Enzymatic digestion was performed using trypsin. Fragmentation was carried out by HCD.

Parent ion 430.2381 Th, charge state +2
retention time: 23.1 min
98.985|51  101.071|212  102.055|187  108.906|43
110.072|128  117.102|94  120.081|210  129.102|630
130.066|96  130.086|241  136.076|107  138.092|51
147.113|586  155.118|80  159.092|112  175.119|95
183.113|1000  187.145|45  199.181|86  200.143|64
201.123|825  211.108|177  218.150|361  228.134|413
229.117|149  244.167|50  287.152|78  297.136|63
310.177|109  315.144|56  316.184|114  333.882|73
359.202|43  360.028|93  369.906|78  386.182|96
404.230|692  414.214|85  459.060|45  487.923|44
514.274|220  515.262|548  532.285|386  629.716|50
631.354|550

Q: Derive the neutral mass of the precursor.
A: Using (m/z − 1.00728) × 2, the mass is 858.462 Da.

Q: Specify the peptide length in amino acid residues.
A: Residues: 7.

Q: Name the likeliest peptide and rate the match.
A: {"EVVQWAK": 0.99}

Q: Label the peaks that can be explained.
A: 101.071 [Q immonium], 102.055 [a1], 129.102 [y1-18], 130.086 [y1-17], 147.113 [y1], 159.092 [W immonium], 201.123 [a2], 211.108 [b2-18], 218.150 [y2], 228.134 [internal VQ], 229.117 [b2], 287.152 [internal QW-28], 310.177 [b3-18], 315.144 [internal QW], 316.184 [y5^2], 386.182 [internal QWA], 404.230 [y3], 414.214 [internal VQW], 514.274 [y4-18], 515.262 [y4-17], 532.285 [y4], 631.354 [y5]

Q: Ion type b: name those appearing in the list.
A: b2.

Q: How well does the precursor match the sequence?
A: Taking 430.2373 as the calculated m/z, the error equals +2.0 ppm.

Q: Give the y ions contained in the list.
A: y1, y2, y3, y4 and y5.